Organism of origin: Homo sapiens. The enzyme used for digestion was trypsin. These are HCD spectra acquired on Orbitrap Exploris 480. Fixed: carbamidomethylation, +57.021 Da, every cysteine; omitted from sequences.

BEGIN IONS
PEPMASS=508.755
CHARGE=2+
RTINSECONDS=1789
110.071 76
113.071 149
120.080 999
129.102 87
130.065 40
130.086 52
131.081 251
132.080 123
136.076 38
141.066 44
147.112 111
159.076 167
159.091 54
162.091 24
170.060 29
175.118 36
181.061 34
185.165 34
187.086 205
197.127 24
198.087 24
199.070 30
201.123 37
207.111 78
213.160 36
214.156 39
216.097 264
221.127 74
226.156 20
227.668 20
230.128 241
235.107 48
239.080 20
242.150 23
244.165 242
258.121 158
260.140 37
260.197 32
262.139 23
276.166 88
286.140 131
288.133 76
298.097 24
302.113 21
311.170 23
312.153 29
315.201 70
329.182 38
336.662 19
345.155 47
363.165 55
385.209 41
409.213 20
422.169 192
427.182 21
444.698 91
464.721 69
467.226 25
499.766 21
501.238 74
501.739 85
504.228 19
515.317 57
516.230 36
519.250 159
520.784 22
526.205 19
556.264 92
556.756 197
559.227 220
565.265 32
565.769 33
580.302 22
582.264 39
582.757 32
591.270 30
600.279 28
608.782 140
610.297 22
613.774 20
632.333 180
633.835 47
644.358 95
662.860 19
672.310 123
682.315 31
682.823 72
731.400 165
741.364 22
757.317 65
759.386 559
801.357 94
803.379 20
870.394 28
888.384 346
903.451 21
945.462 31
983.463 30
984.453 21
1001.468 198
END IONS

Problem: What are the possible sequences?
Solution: AWDESLAPK (99%)

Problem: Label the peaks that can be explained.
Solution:
147.112	y1
244.165	y2
315.201	y3
515.317	y5
644.358	y6
759.386	y7
945.462	y8
258.121	b2
870.394	b8
129.102	y1-H2O
130.086	y1-NH3
226.156	y2-H2O
464.721	y8-NH3^2+
230.128	a2
345.155	a3
159.091	W immonium

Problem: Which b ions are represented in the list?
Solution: b2 and b8.